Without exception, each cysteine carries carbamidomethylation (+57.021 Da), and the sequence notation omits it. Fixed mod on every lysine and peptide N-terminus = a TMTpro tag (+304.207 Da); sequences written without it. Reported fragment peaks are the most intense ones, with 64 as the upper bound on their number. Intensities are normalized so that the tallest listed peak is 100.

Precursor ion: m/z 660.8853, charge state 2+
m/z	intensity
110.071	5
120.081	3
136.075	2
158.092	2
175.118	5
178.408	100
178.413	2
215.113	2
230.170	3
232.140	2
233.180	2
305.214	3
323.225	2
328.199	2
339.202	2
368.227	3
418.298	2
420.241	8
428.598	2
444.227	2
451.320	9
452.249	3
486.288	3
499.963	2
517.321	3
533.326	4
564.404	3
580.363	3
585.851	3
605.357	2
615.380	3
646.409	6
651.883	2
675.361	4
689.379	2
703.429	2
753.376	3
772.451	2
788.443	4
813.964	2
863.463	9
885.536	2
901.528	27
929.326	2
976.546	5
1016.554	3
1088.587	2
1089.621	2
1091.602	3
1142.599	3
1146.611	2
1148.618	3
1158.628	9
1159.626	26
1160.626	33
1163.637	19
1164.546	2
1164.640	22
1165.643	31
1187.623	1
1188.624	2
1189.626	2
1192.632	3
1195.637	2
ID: DLIGCIIGR (very high, 99%)
Modified residues: only the fixed ones
Formula: C51[13C]7H102N14[15N]2O16S
Calculated mass: 1319.7556 Da
Error: +0.3 ppm
Backbone bonds with an ion: 8 of 8
Termini: one end was not made by the enzyme
Fragment matches: 901.53 = y8 | 863.46 = b5 | 420.24 = b1 | 646.41 = b3 | 976.55 = b6 | 175.12 = y1 | 533.33 = b2 | 675.36 = y6 | 788.44 = y7 | 305.21 = cleaved tag | 215.11 = y2-NH3 | 703.43 = b4 | 158.09 = y1-NH3 | 1089.62 = b7 | 651.88 = precursor-H2O²⁺ | 328.20 = y3-NH3 | 232.14 = y2

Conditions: Sample source (organism): Homo sapiens. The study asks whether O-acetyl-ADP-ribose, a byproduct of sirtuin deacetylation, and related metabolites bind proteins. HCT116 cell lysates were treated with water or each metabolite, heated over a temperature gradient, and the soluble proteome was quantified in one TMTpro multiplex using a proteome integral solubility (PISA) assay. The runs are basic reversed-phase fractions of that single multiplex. Recorded for this sample: strain: HCT116; material: cell lysate; extract: soluble fraction after 48-58 °C heat gradient; multiplexed treatments: water control, O-acetyl-ADP-ribose, ADP-ribose, nicotinamide, NAD, AMP (1 mM each). Proteins were digested with trypsin. Instrument = Orbitrap Fusion Lumos; fragmentation = HCD.